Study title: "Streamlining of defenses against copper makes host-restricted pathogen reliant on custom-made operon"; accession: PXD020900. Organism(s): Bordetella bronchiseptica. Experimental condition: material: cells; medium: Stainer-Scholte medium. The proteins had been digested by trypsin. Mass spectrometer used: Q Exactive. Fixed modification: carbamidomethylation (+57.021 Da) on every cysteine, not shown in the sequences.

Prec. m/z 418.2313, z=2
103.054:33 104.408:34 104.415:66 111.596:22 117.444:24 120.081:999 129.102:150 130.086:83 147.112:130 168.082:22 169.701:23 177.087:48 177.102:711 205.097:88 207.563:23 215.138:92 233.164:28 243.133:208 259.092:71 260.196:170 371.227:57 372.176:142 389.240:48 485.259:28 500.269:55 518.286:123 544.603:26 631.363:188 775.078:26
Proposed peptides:
1) GFLEELK (99%)
Molecular formula: C39H62N8O12 | Calculated monoisotopic mass: 834.4487 Da | Cleavages seen: 5 of 6 | Organism: Bordetella bronchiseptica | Precursor neutral mass: 834.448 Da | Residues whose order the peaks leave open: G1-F2
Explained peaks: 120.081: imm F, 129.102: y1-H2O, 130.086: y1-NH3, 147.112: y1, 177.102: a2, 205.097: b2, 215.138: LE-CO internal, 243.133: LE internal, 259.092: EE internal, 260.196: y2, 371.227: y3-H2O, 372.176: LEE internal, 389.240: y3, 485.259: LEEL internal, 500.269: y4-H2O, 518.286: y4, 631.363: y5